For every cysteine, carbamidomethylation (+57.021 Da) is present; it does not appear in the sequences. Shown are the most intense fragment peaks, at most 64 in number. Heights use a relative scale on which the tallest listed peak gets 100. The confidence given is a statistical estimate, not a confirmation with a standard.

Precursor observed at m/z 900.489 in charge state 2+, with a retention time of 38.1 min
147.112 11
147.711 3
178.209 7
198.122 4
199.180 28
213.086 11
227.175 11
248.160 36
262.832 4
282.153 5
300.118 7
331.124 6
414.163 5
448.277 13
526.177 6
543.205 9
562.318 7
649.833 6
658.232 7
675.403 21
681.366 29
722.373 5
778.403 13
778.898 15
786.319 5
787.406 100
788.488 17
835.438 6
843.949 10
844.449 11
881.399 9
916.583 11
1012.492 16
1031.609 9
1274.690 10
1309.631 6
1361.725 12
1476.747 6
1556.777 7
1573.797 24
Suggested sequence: ILPDSNEDKILNSITK
Confidence: 0.99
Modified residues: none; Calculated monoisotopic mass: 1798.9676 Da; Matched intensity: 89%; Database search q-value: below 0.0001; Organism: Flavobacterium johnsoniae; Residues the ladder does not order: N6-E7, S13-I14
Peak assignments:
  147.11 y1
  248.16 y2
  448.28 y4
  562.32 y5
  675.40 y6
  788.49 y7
  916.58 y8
  1031.61 y9
  1274.69 y11
  1361.73 y12
  681.37 y12^2
  1476.75 y13
  1573.80 y14
  787.41 y14^2
  843.95 y15^2
  227.18 b2
  1012.49 b9
  1556.78 y14-NH3
  778.40 y14-H2O^2
  778.90 y14-NH3^2
  835.44 y15-NH3^2
  199.18 a2
  213.09 internal PD
  300.12 internal PDS
  331.12 internal SNE
  414.16 internal PDSN
  543.21 internal PDSNE
  658.23 internal PDSNED
  844.45 y15^2+i

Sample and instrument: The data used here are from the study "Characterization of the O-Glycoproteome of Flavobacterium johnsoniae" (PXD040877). Source organism: Flavobacterium johnsoniae UW101. Cleaved with trypsin. Instrument used: Orbitrap Fusion Lumos.